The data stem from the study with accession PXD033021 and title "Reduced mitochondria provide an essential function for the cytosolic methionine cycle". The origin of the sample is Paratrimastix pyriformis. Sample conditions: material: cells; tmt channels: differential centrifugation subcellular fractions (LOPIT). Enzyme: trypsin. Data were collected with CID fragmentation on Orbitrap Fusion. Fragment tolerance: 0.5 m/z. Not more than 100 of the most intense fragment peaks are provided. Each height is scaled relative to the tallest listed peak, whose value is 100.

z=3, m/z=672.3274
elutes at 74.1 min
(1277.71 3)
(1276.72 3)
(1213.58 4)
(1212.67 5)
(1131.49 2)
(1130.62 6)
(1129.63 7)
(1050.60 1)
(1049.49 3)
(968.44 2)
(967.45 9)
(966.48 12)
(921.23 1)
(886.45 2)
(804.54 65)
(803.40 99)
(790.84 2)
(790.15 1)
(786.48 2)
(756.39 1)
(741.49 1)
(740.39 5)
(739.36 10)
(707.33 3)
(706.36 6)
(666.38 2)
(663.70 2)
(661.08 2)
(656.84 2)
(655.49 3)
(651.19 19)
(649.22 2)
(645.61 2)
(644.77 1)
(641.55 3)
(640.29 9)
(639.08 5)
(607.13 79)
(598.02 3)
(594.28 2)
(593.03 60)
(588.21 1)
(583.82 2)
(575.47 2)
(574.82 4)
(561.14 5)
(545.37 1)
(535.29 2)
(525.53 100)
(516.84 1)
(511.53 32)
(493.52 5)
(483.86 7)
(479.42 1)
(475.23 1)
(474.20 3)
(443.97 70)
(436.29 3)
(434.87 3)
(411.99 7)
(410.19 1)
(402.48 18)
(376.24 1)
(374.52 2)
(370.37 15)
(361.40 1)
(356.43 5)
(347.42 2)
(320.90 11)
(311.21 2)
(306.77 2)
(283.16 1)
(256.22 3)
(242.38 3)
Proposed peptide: [TMT6plex]-SGHEVM[Oxidation]YYPGNVNFR
Confidence: high, 99%
Next best: none
Elemental formula: C87[13C]4H132N23[15N]O26S
Monoisotopic mass: 2013.9570 Da
Precursor error: +1.7 ppm
Explained intensity: 73%
Bonds covered: 9 of 14
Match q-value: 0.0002
Protein: Cobalamin synthesis protein P47K (PAPYR_6463, A0ABQ8UME8)
Species: Paratrimastix pyriformis
Neutral mass: 2013.960 Da
Order not shown by the fragments: S1-H3, N11-V12, N13-R15
Annotation: 525.53 b7^2+; 803.40 y7; 607.13 b8^2+; 443.97 b6^2+; 804.54 y7 M+1; 402.48 y7^2+; 370.37 b5^2+; 966.48 y8; 320.90 b4^2+; 739.36 b5; 967.45 y8 M+1; 640.29 b4; 483.86 y8^2+; 1129.63 y9; 1130.62 y9 M+1; 706.36 y6; 639.08 y10^2+; 1212.67 b8; 740.39 b5 M+1; 1213.58 b8 M+1; 655.49 b9^2+; 1276.72 y10; 707.33 y6 M+1; 436.29 y3; 1049.49 b7; 256.22 b3^2+; 649.22 y5; 886.45 b6; 1050.60 b7 M+1